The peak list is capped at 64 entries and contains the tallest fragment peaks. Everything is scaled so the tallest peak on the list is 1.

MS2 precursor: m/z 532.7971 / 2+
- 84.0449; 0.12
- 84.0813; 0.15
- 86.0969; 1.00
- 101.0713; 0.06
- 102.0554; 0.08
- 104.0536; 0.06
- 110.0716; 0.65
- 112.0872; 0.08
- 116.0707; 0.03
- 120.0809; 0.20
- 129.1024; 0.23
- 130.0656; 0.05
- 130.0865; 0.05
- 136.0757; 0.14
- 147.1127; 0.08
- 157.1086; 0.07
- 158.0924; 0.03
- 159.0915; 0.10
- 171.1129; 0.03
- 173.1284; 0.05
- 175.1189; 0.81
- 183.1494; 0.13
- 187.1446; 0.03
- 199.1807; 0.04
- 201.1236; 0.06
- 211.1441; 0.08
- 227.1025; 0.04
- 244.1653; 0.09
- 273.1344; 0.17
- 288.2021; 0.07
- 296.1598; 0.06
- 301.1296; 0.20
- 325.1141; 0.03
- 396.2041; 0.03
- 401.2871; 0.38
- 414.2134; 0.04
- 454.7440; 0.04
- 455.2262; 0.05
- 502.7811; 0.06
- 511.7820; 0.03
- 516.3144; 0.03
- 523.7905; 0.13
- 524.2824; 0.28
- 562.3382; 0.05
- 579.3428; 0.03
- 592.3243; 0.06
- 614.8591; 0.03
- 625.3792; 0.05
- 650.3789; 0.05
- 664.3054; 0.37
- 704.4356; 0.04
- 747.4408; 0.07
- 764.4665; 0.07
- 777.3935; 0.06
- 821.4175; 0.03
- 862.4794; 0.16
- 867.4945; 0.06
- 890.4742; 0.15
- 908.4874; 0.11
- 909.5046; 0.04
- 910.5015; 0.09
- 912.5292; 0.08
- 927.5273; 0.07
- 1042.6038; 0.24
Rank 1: HYILDLLR plus a sodium ion in place of a proton (+21.982 Da), site not determined - probable, 90%
Fragment ions: L/I immonium = 86.0969 | H immonium = 110.0716 | R-NH3 immonium = 112.0872 | Y immonium = 136.0757 | y1-H2O = 157.1086 | y1-NH3 = 158.0924 | y1 = 175.1189 | a2 = 273.1344 | y2 = 288.2021 | b2 = 301.1296 | b3-H2O = 396.2041 | y3 = 401.2871 | b3 = 414.2134 | precursor-H2O++ = 523.7905 | precursor-NH3++ = 524.2824 | b5 = 664.3054 | y6-NH3 = 747.4408 | y6 = 764.4665 | b6 = 777.3935 | a7 = 862.4794 | b7 = 890.4742 | y7-NH3 = 910.5015 | y7 = 927.5273

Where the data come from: The study's record names Homo sapiens and Mus musculus. Enzymatic digestion was performed using trypsin. Mass spectrometer: Q Exactive.